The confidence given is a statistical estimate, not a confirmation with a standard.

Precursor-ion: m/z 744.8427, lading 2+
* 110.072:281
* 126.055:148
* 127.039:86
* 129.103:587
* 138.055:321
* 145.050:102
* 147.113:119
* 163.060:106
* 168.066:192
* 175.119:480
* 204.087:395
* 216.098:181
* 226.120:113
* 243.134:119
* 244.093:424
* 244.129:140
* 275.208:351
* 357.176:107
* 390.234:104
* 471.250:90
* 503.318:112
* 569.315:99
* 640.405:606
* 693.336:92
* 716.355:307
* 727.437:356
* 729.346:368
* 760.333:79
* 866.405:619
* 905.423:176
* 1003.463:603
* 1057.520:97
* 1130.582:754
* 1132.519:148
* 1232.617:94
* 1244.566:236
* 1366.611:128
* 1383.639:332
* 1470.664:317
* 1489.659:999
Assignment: [Carbamidomethyl]-GEIEHHC[Carbamidomethyl]SGLHR
How sure: 0.40
Other contenders: GE[Carbamidomethyl]IEHHC[Carbamidomethyl]SGLHR (0.30)
Observed mass: 1487.671 Da
Fragment ions for the first candidate: {"175.119": "y1 +R", "569.315": "y5", "729.346": "y6 +C[Carbamidomethyl]", "866.405": "y7 +H", "1003.463": "y8 +H", "1132.519": "y9 +E", "244.093": "b2 +[Carbamidomethyl]-GE", "357.176": "b3 +I", "760.333": "b6 +EHH", "216.098": "a2", "110.072": "immonium H"}

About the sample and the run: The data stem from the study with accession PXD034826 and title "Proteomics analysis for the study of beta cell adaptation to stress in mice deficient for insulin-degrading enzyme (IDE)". Organism of origin: Mus musculus. Experimental condition: strain: NOD; material: pancreatic islets. The digesting enzyme was trypsin. Instrument = timsTOF. These are deconvoluted peaks, so an ion of higher charge, the precursor included, can appear at its 1+ m/z.